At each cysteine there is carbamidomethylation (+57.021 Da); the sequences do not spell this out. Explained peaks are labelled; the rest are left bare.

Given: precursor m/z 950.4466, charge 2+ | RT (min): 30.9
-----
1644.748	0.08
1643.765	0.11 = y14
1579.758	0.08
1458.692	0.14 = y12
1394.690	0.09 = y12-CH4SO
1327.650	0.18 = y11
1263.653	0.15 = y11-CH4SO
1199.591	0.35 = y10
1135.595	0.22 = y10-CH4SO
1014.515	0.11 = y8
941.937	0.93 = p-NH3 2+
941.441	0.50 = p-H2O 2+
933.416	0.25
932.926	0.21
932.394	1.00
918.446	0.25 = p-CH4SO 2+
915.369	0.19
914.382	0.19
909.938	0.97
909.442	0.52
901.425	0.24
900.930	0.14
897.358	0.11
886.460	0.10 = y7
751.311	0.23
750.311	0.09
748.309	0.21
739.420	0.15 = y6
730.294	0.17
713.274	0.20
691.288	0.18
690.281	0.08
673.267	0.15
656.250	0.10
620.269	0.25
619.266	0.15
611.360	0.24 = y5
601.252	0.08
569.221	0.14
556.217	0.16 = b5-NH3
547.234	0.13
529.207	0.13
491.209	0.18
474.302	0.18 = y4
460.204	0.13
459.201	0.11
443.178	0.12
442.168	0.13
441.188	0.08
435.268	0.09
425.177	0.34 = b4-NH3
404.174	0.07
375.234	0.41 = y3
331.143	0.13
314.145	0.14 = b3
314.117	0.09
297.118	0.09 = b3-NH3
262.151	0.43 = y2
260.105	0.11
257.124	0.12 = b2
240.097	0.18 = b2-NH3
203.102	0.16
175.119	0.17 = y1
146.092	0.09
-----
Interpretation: QQGQMQGQQM[+15.9949]QHVISR (confident)
Calculated monoisotopic mass: 1898.8839 Da
Precursor error: -2.8 ppm
Explained intensity: 42%
Bond coverage: 13 of 15
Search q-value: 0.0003
Precursor neutral mass: 1898.879 Da
Stretches of unproven order: G7-Q8

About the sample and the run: Sample conditions: organism: Brassica napus; material: rapeseed protein isolate; extract: alkaline extraction, acid precipitation, soluble at pH 7.2, ultrafiltration 3 kDa. The enzyme used for digestion was trypsin. For these measurements the instrument was Orbitrap Exploris 480 and fragmentation was done by HCD.